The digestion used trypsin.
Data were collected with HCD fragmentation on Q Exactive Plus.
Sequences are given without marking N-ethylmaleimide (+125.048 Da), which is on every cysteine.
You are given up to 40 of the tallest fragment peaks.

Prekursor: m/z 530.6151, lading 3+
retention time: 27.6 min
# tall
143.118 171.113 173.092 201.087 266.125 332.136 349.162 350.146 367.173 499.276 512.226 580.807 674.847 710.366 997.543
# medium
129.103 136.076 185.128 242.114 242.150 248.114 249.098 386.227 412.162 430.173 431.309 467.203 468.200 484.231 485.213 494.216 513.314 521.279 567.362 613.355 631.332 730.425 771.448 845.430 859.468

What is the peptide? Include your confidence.
1) GLASTYPEPQDKRK [0.99]

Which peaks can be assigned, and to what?
m/z 129.10: y1-H2O
m/z 136.08: imm Y
m/z 143.12: a2
m/z 171.11: b2
m/z 185.13: LA internal
m/z 242.15: b3
m/z 386.23: y6^2
m/z 431.31: y3
m/z 499.28: y8^2
m/z 580.81: y9^2
m/z 631.33: y10^2
m/z 674.85: y11^2
m/z 710.37: y12^2
m/z 771.45: y6
m/z 997.54: y8

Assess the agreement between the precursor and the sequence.
The calculated m/z equals 530.6142; accordingly, the error equals +1.6 ppm.

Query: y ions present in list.
y3, y6, y8, y9, y10, y11 and y12.

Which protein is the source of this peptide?
Malic enzyme (Men-b, E1JIZ4), residues 564 to 577.

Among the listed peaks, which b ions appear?
b2 and b3.